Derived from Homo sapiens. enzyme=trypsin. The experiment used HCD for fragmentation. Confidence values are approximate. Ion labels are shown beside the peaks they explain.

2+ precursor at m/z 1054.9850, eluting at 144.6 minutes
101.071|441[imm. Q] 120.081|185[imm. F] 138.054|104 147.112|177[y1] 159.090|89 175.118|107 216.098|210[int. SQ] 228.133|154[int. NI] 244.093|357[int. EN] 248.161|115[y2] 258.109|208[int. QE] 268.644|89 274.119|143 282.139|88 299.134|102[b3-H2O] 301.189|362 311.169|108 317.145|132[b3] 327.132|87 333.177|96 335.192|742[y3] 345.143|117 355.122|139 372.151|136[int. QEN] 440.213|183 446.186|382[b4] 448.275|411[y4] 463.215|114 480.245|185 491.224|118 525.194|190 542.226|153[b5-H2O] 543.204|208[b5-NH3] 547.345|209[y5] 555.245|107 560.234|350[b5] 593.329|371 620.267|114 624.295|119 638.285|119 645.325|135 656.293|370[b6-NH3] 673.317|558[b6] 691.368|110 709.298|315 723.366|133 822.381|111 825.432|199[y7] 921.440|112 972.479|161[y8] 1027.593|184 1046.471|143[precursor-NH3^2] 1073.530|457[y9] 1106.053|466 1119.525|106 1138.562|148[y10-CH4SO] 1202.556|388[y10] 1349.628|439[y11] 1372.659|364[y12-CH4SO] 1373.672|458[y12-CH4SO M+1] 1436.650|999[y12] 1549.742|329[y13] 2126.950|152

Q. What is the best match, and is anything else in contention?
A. TSQENISFETM[+15.9949]YDVLSTK
Estimated confidence: 99%
Runners-up: none found

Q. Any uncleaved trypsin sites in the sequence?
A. None present.